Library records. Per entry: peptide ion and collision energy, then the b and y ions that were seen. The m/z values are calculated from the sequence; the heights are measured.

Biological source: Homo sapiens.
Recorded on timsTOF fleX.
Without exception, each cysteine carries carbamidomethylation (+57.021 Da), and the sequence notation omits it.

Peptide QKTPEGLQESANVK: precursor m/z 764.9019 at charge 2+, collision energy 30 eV
257.16,78.71 (b2)
518.29,100.00 (y5)
945.50,50.83 (y9)
1074.54,37.70 (y10)
1171.60,90.19 (y11)

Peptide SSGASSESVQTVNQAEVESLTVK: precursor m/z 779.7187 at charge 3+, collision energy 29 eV
347.23,87.60 (y3)
460.31,19.70 (y4)
477.19,47.44 (b6)
547.34,68.60 (y5)
552.30,61.33 (y10^2)
606.24,62.79 (b7)
609.32,62.06 (y11^2)
658.86,55.47 (y12^2)
676.39,35.77 (y6)
693.27,37.23 (b8)
709.38,56.20 (y13^2)
773.41,30.66 (y14^2)
775.46,34.30 (y7)
792.34,51.07 (b9)
866.46,59.13 (y16^2)
904.50,100.00 (y8)
920.40,7.30 (b10)
975.54,49.63 (y9)
1018.01,29.93 (y19^2)
1021.44,37.96 (b11)
1103.59,48.17 (y10)
1120.51,29.93 (b12)
1217.64,68.60 (y11)
1316.71,20.43 (y12)
1362.61,23.35 (b14)

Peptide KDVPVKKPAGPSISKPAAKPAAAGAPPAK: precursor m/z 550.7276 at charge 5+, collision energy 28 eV
315.20,62.79 (y3)
343.20,98.83 (b3)
412.26,72.07 (y4)
425.74,76.76 (y10^2)
482.30,68.60 (b9^2)
483.29,68.60 (y5)
489.79,100.00 (y11^2)
525.31,60.45 (y12^2)
539.32,47.68 (b5)
540.31,90.67 (y6)
602.86,69.78 (b12^2)
609.35,98.83 (y14^2)
611.35,94.19 (y7)
667.41,72.07 (b6)
682.39,43.02 (y8)
702.91,79.05 (b14^2)
716.92,74.41 (y16^2)
753.43,52.34 (y9)
766.96,93.02 (b15^2)
795.51,58.15 (b7)
850.48,77.93 (y10)
1034.62,52.34 (b21^2)
1217.70,44.19 (y14)

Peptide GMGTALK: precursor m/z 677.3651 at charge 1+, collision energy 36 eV
260.20,87.06 (y2)
331.23,79.98 (y3)
418.18,55.27 (b5)
432.28,64.70 (y4)
489.30,60.01 (y5)
531.26,100.00 (b6)

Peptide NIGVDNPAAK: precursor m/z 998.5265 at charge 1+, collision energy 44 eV
386.24,36.84 (y4)
500.28,100.00 (y5)
615.31,49.63 (y6)
771.40,42.11 (y8)
781.38,39.84 (b8)
852.42,39.09 (b9)
884.48,66.89 (y9)

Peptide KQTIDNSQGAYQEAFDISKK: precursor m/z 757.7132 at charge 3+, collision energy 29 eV
362.24,59.33 (y3)
471.29,48.78 (b4)
475.32,65.87 (y4)
486.74,68.31 (b9^2)
586.32,40.65 (b5)
590.35,34.96 (y5)
614.81,55.27 (y10^2)
650.33,7.32 (y11^2)
732.34,58.54 (b13^2)
737.42,86.18 (y6)
742.87,56.93 (y13^2)
787.39,20.32 (b7)
808.46,25.20 (y7)
898.91,100.00 (b16^2)
900.92,62.60 (y16^2)
915.45,51.22 (b8)
937.50,16.26 (y8)
972.47,54.49 (b9)
1007.99,51.22 (y18^2)
1043.51,26.83 (b10)
1065.56,43.90 (y9)
1072.02,71.53 (y19^2)
1206.57,39.84 (b11)
1228.62,45.53 (y10)
1299.66,35.77 (y11)
1685.81,7.32 (y15)

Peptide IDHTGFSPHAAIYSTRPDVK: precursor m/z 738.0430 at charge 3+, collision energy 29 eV
246.18,54.59 (y2)
361.21,80.27 (y3)
458.26,64.45 (y4)
567.77,50.00 (b11^2)
624.31,64.45 (b12^2)
671.31,65.77 (b6)
715.41,52.64 (y6)
749.36,45.39 (b14^2)
771.41,77.64 (y14^2)
802.44,30.27 (y7)
844.94,40.14 (y15^2)
873.45,36.84 (y16^2)
923.98,30.27 (y17^2)
965.51,61.87 (y8)
983.97,100.00 (b18^2)
1078.59,35.52 (y9)
1134.53,19.74 (b11)
1149.63,25.66 (y10)